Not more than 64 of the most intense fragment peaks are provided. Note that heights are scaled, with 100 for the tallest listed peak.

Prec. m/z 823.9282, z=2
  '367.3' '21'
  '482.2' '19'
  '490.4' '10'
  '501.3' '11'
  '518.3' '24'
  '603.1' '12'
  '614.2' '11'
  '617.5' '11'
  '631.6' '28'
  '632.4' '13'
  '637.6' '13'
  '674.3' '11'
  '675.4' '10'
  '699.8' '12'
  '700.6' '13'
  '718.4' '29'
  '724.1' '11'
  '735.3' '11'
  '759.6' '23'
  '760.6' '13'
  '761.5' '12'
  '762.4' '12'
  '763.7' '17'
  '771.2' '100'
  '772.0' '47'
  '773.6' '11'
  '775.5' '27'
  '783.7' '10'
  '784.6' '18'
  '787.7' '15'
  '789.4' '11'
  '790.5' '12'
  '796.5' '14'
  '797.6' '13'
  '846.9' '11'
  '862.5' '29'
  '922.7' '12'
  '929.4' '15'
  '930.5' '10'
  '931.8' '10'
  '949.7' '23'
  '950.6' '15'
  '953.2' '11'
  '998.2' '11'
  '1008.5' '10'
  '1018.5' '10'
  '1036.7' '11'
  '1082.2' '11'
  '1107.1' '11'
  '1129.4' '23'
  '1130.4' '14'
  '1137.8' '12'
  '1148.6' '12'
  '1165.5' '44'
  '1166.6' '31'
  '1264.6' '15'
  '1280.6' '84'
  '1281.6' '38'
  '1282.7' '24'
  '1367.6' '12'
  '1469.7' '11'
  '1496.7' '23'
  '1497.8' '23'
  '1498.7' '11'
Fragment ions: 367.3 y3; 482.2 y4; 490.4 a4; 501.3 b4-NH3; 518.3 b4; 718.4 b6; 775.5 b7; 862.5 b8; 929.4 y9; 930.5 y9 isotope; 949.7 b9; 950.6 b9 isotope; 1018.5 b10-H2O; 1036.7 b10; 1129.4 y11; 1130.4 y11 isotope; 1148.6 b11-NH3; 1165.5 b11; 1166.6 b11 isotope; 1280.6 b12; 1281.6 b12 isotope; 1367.6 b13; 1496.7 b14; 1497.8 b14 isotope
First choice: R[+6.0201]ILELSGSSSEDSEK[+4.0251]
Confidence: very strong
Modifications: a heavy SILAC label on R1 and a SILAC label on K15
Chemical formula: C60[13C]6H109[2H]4N19O29
Explained intensity: 46%
Backbone bonds with an ion: 10 of 14
From protein: DNA-dependent protein kinase catalytic subunit (PRKDC, P78527)
Species: Homo sapiens
Observed mass: 1645.842 Da
Stretches of unproven order: R1-E4, L5-S6

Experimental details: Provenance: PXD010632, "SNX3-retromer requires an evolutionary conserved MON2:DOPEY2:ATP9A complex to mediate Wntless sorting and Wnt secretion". Source species: Homo sapiens. Sample details: strain: RPE-1; material: cell lysate; extract: GFP nanotrap immunoprecipitation; silac channels: GFP (light), GFP-SNX3 (medium), GFP-SNX12 (heavy). Protease: trypsin. Peptides were fragmented with CID and the spectra were recorded on LTQ Orbitrap Velos. Fragment m/z values are accurate only to about 0.5.